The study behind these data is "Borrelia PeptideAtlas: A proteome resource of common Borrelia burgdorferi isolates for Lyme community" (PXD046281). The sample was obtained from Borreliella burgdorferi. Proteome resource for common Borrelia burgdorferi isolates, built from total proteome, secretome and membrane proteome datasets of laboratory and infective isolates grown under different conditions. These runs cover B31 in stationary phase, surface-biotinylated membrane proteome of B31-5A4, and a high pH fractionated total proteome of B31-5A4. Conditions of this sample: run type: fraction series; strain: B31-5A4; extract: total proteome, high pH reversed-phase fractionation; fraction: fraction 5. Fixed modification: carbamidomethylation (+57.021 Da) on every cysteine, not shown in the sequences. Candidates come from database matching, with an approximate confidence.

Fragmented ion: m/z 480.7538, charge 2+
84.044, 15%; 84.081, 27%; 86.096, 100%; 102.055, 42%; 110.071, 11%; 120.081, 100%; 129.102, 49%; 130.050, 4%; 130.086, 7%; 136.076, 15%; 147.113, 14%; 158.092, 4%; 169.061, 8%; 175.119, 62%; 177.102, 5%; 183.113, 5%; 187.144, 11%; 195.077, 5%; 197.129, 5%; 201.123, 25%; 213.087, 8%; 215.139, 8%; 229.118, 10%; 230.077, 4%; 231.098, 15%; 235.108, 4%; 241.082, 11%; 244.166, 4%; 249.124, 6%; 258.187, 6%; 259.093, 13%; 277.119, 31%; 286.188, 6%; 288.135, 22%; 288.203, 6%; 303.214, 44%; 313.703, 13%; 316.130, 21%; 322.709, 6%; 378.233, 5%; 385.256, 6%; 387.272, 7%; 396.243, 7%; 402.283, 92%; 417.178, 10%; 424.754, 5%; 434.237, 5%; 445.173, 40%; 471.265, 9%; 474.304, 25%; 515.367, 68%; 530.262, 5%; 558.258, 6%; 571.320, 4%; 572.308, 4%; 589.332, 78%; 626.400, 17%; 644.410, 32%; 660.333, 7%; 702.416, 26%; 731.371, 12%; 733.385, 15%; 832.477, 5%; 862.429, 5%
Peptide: EEIN(deam)SVLR
Match confidence: secure, 99%
Other possibilities: none close
Formula: C40H69N11O16 | Calculated mass: 959.4924 Da | Precursor error: +0.7 ppm | Cleavages seen: 6 of 7 | Residues whose order the peaks leave open: none
Annotated peaks: Imm-L/I at 86.096; y5 at 589.332; y1 at 175.119; a1 at 102.055; y6 at 702.416; y4 at 474.304; Imm-E-H2O at 84.044; a2 at 231.098; b2 at 259.093; b2-H2O at 241.082; y3 at 387.272; y2 at 288.203; y1-NH3 at 158.092; y5-NH3 at 572.308; y5-H2O at 571.320